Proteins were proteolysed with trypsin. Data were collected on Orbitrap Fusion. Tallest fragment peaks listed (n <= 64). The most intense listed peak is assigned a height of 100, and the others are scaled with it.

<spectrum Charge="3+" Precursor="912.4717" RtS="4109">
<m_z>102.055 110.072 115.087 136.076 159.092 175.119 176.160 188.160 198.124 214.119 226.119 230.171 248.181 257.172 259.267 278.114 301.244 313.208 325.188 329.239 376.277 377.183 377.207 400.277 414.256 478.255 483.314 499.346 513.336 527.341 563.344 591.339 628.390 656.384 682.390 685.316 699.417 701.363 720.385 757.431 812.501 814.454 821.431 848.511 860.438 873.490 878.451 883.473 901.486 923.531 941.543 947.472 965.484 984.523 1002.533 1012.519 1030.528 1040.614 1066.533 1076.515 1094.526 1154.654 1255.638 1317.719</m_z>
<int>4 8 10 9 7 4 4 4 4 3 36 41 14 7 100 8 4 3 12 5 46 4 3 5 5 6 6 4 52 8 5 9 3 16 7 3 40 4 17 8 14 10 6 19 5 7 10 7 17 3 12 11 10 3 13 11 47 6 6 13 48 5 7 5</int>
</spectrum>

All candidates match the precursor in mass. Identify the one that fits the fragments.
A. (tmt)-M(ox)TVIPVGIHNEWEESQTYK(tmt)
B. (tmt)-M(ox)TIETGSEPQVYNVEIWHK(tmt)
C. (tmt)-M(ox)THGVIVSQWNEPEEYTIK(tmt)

Answer: B
Number of matched b and y ions: 4 for A, 17 for B and 3 for C.

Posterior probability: 0.99
Ion assignments: 102.055 (imm E), 110.072 (imm H), 136.076 (imm Y), 159.092 (imm W), 198.124 (internal-PQ-CO), 214.119 (internal-NV), 226.119 (internal-PQ), 230.171 (tag ion), 257.172 (y2++), 278.114 (internal-YN), 325.188 (internal-PQV), 376.277 (y1), 377.183 (internal-VYN), 377.207 (b1), 414.256 (b2-CH4SO), 478.255 (b2), 513.336 (y2), 527.341 (b3-CH4SO), 563.344 (a3), 591.339 (b3), 656.384 (b4-CH4SO), 682.390 (y3-NH3), 699.417 (y3), 701.363 (internal-PQVYNV), 720.385 (b4), 757.431 (b5-CH4SO), 812.501 (y4), 814.454 (b6-CH4SO), 821.431 (b5), 860.438 (b6-H2O), 878.451 (b6), 901.486 (b7-CH4SO), 923.531 (y5-H2O), 941.543 (y5), 947.472 (b7-H2O), 965.484 (b7), 1030.528 (b8-CH4SO), 1040.614 (y6), 1066.533 (a8), 1076.515 (b8-H2O), 1094.526 (b8), 1154.654 (y7), 1255.638 (b10-CH4SO), 1317.719 (y8)